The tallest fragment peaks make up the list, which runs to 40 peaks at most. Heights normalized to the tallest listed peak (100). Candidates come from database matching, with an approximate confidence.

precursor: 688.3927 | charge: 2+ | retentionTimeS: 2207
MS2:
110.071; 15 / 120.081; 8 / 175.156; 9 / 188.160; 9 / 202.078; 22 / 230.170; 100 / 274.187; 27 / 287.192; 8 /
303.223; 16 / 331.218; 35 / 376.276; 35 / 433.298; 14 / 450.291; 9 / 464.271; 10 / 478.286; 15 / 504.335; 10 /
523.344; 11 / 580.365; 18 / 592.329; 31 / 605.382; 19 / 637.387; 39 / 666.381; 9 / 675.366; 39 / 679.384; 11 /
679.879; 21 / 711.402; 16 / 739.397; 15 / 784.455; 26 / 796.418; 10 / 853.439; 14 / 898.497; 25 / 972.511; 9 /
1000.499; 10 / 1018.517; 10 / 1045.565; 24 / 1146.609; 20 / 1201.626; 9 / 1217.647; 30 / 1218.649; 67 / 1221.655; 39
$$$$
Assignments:
- 376.276: y1
- 523.344: y2
- 580.365: y3
- 637.387: y4
- 784.455: y5
- 898.497: y6
- 1045.565: y7
- 331.218: b1
- 478.286: b2
- 592.329: b3
- 739.397: b4
- 796.418: b5
- 853.439: b6
- 1000.499: b7
- 303.223: a1
- 450.291: a2
- 711.402: a4
- 972.511: a7
- 679.384: precursor-18^2
- 679.879: precursor-17^2
- 120.081: imm(F)
- 230.170: whole tag
Peptide call: [+229.1629]-TFNFGGFK[+229.1629]
Probability correct: 99%
PTMs: a TMT 6/10/11-plex tag on the N-terminus and a TMT 6/10/11-plex tag on K8
Formula: C61[13C]8H100N12[15N]2O15
Theoretical neutral mass: 1374.7702 Da
Mass error: +0.5 ppm
Explained intensity: 58%
Neutral mass: 1374.771 Da
Order not fixed by the main ion series: none

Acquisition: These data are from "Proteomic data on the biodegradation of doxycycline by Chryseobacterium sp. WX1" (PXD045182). Derived from Chryseobacterium sp. P567. Conditions of this sample: strain: WX1; material: cells; time: 24 h; medium: doxycycline degradation medium. Digestion protease: trypsin. Setup: Orbitrap Exploris 480, HCD.